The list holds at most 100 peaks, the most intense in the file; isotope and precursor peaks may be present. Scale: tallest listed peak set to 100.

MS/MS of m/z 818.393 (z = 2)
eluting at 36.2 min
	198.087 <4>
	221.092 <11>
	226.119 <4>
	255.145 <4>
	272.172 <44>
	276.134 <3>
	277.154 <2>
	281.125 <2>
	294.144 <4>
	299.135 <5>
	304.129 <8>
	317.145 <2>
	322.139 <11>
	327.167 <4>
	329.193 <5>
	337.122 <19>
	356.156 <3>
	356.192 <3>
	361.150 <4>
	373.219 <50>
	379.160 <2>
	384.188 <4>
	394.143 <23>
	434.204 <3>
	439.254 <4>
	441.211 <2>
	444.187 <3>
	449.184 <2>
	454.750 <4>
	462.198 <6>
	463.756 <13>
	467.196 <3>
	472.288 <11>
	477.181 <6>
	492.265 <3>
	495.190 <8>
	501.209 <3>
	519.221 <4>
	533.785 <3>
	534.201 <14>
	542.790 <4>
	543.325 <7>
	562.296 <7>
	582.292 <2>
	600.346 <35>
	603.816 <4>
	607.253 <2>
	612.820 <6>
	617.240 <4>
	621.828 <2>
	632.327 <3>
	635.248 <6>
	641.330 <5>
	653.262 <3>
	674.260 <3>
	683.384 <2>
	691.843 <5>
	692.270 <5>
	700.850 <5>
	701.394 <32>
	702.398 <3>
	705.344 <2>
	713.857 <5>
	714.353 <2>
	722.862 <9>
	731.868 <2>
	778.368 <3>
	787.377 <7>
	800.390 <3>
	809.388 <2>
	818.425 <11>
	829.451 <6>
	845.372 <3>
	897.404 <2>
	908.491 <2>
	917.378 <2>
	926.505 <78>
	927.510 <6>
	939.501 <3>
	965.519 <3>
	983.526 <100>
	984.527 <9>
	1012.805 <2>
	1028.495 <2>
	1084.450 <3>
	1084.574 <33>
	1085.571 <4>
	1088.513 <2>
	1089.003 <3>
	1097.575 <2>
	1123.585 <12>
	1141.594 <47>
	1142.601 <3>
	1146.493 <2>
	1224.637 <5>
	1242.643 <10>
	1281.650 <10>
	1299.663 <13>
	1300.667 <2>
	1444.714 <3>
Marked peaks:
- 983.526: y10
- 926.505: y9
- 373.219: y3
- 1141.594: y12
- 272.172: y2
- 600.346: y6
- 1084.574: y11
- 701.394: y7
- 394.143: b3
- 337.122: b2
- 534.201: b5-18
- 1299.663: y14
- 463.756: y9^2+
- 1123.585: y12-18
- 472.288: y4
- 322.139: int(YGT)
- 221.092: int(YG)
- 1281.650: y14-18
- 1242.643: y13
- 722.862: y15-18^2+
- 984.527: y10 iso1
- 304.129: int(YGT-18)
- 495.190: b4
- 543.325: y5
- 562.296: y12-18^2+
- 927.510: y9 iso1
- 829.451: y8
- 477.181: b4-18
- 612.820: y13-18^2+
- 635.248: b6-18
- 692.270: b7-18
- 641.330: y14-18^2+
- 1224.637: y13-18
- 226.119: int(PQ)
- 384.188: int(TGPQ)
- 255.145: y2-17
- 542.790: y11^2+
- 327.167: int(PQT)
- 454.750: y9-18^2+
- 1085.571: y11 iso1
- 1142.601: y12 iso1
- 467.196: a4
- 702.398: y7 iso1
- 1444.714: y15-18
- 653.262: b6
- 492.265: y10^2+
- 533.785: y11-18^2+
- 965.519: y10-18
- 356.192: y3-17
- 731.868: y15^2+
- 908.491: y9-18
- 317.145: int(GTGT)
- 917.378: b9-18
- 809.388: p-18^2+
- 683.384: y7-18
- 379.160: int(YGTG)
- 1300.667: y14 iso1
- 621.828: y13^2+
- 1146.493: b12-18
Best match: [Acetyl]-MYGTGTGPQTGAVTPR - 0.99
Mods: acetylation on the N-terminus; Calculated monoisotopic mass: 1634.7723 Da; Backbone bonds with an ion: 14 of 15; Protein match: Fatty acid synthase subunit beta (CTHT_0037750, G0S867); Organism: Chaetomium thermophilum; Measured neutral mass: 1634.771 Da; Residues whose order the peaks leave open: P15-R16

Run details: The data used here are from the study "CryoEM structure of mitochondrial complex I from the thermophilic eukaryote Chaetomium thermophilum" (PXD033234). The biological source of the sample is Thermochaetoides thermophila. Mitochondrial complex I was purified from the thermophilic fungus Chaetomium thermophilum for a cryo-EM structure study. A single proteomic run checks the protein composition of the purified complex. The sample: material: purified mitochondrial complex I. Cleaved with trypsin. The fragmentation method was HCD, and the measurements were made on Orbitrap Fusion Lumos.